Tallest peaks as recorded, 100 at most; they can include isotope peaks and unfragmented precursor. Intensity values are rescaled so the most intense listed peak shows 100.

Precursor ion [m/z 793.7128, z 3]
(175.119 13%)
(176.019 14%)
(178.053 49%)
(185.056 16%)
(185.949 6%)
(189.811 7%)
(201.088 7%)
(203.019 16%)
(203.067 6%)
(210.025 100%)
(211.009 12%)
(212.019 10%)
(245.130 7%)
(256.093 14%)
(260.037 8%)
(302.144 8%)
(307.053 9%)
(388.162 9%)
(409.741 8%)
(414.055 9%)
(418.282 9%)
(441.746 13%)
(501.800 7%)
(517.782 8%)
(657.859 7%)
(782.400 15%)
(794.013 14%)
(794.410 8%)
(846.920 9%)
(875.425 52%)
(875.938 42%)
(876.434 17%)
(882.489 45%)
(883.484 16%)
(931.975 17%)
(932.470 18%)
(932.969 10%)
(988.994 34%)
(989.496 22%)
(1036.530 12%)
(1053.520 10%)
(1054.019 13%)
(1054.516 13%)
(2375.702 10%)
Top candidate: DSAENLGELLMGDRIENSPYR
Probability: 0.90
Next best: -
Monoisotopic mass: 2378.1172 Da | Matched intensity: 35% | Bond coverage: 8 of 20 | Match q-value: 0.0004 | Neutral mass: 2378.117 Da | Residues whose order the peaks leave open: D1-S2, L9-Y20
Assignments:
  175.119 y1+
  185.056 b2-H2O+
  203.067 b2+
  256.093 b3-H2O+
  782.400 y13++
  846.920 y14++
  875.425 y15++
  931.975 y16++
  932.470 y16++ 13C
  932.969 y16++ 13C2
  988.994 y17++
  989.496 y17++ 13C
  1053.520 y18++
  1054.019 y18++ 13C
  1054.516 y18++ 13C2

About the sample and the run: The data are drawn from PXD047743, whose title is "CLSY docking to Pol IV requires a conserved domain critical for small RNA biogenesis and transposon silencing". Organism of origin: Arabidopsis thaliana. Sample conditions: material: flowers, immunoprecipitated. The protease used was trypsin. Which instrument? Q Exactive.